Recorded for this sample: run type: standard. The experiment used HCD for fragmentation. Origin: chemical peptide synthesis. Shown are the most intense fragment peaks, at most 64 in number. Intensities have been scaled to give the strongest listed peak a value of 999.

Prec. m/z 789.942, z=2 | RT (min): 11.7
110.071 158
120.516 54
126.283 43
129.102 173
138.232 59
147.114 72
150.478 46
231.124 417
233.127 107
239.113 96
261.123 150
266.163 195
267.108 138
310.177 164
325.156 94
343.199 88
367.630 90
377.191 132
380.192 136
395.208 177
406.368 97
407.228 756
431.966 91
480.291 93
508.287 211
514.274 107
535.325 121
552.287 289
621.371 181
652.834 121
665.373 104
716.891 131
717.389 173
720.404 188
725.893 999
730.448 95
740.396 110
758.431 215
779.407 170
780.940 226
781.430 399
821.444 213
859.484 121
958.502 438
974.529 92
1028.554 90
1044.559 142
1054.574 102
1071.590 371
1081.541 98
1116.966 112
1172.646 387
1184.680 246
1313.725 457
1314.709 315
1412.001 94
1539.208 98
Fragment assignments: 147.114 [y1+], 310.177 [y2+], 407.228 [y3+], 535.325 [y4+], 720.404 [y6+], 821.444 [y7+], 958.502 [y8+], 1071.590 [y9+], 1184.680 [y10+], 1313.725 [y11+], 725.893 [y12++], 266.163 [b2+], 395.208 [b3+], 508.287 [b4+], 621.371 [b5+], 758.431 [b6+], 859.484 [b7+], 1044.559 [b9+], 1172.646 [b10+], 716.891 [b12++], 129.102 [y1-H2O+], 1054.574 [y9-NH3+], 717.389 [y12-NH3++], 377.191 [b3-H2O+], 514.274 [b9-NH3++], 480.291 [a4+], 780.940 [precursor-H2O++], 781.430 [precursor-NH3++], 233.127 [int PY-CO], 239.113 [int HT], 261.123 [int PY], 267.108 [int HE], 380.192 [int HEI], 110.071 [imm H]
Likeliest peptide: KHEIIHTGQKPYK
Match confidence: 99%
Also possible: none in contention
Modified residues: none; Elemental formula: C72H115N21O19; Explained intensity: 74%; Bond coverage: 11 of 12; Residues the ladder does not order: G8-Q9